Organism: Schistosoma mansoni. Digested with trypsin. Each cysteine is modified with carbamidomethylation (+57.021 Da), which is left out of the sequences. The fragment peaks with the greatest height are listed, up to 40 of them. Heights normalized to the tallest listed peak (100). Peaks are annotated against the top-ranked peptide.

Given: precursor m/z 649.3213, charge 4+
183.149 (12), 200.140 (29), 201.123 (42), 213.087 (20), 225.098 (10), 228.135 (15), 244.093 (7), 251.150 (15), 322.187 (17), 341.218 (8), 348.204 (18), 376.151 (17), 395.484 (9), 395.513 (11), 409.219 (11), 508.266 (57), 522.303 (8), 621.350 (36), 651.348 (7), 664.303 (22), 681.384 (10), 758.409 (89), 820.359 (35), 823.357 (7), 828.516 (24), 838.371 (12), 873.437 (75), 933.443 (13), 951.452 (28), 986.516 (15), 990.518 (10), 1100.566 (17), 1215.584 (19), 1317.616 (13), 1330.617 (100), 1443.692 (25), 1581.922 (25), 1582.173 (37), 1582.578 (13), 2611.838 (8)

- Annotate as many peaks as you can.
  200.140 [internal-NL-28], 201.123 [b2], 225.098 [internal-HS], 228.135 [internal-NL], 251.150 [internal-LH], 322.187 [y2], 348.204 [internal-PLH], 508.266 [y3], 621.350 [y4], 664.303 [internal-PLHSND], 758.409 [y5], 873.437 [y6], 933.443 [b9-18], 951.452 [b9], 986.516 [y7], 1100.566 [y8], 1215.584 [y9], 1330.617 [y10], 1443.692 [y11]

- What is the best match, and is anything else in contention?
  - SIPLHSNDSSLIDDNLDHLWFR: almost certain, 99%

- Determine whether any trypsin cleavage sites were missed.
  The peptide contains none.

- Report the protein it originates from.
  2-phosphoxylose phosphatase 1 (A0A3Q0KN94), residues 355 to 376.

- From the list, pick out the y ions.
  y2, y3, y4, y5, y6, y7, y8, y9, y10 and y11.